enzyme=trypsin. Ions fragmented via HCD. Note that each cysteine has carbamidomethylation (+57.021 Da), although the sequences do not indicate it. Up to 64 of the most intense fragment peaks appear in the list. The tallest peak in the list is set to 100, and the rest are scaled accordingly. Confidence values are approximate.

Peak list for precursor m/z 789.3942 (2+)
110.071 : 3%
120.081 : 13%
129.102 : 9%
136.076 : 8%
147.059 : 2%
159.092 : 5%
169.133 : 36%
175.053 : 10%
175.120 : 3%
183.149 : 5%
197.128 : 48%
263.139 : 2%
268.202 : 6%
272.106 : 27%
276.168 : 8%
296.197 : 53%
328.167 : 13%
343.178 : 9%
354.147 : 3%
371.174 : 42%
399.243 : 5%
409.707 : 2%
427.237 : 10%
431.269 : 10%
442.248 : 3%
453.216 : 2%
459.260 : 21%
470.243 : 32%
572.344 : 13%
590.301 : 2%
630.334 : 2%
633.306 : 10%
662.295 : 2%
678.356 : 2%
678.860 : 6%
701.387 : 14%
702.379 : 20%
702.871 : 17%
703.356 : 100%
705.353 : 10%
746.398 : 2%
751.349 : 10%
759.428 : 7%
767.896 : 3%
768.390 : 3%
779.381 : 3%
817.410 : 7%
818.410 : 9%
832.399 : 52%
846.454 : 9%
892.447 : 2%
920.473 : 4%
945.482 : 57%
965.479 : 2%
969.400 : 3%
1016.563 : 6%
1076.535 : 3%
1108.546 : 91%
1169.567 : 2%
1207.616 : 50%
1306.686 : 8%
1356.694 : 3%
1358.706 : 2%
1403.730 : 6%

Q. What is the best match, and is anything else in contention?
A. [Carbamyl]-MPVVYLEPCAVTR
Chance of being right: 99%

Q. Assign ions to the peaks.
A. {"imm(Y)": 136.076, "a1": 147.059, "internal PV-CO": 169.133, "b1": 175.053, "y1": 175.120, "internal PV": 197.128, "internal VY": 263.139, "b2": 272.106, "y2": 276.168, "internal PVV": 296.197, "a3": 343.178, "b3": 371.174, "a4": 442.248, "internal PVVY": 459.260, "b4": 470.243, "internal PVVYL": 572.344, "b5": 633.306, "internal PVVYLE": 701.387, "y12^2": 702.379, "y6": 703.356, "b6": 746.398, "y7": 832.399, "y8": 945.482, "y9": 1108.546, "y10": 1207.616, "y11": 1306.686, "y12": 1403.730}

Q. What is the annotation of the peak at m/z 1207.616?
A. The peak at m/z 1207.616 is assigned to y10, which represents the last 10 residues (VYLEPCAVTR), charge 1+.

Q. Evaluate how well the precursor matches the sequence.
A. Expected m/z 789.3944; deviation -0.2 ppm.

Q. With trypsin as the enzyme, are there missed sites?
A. It has none.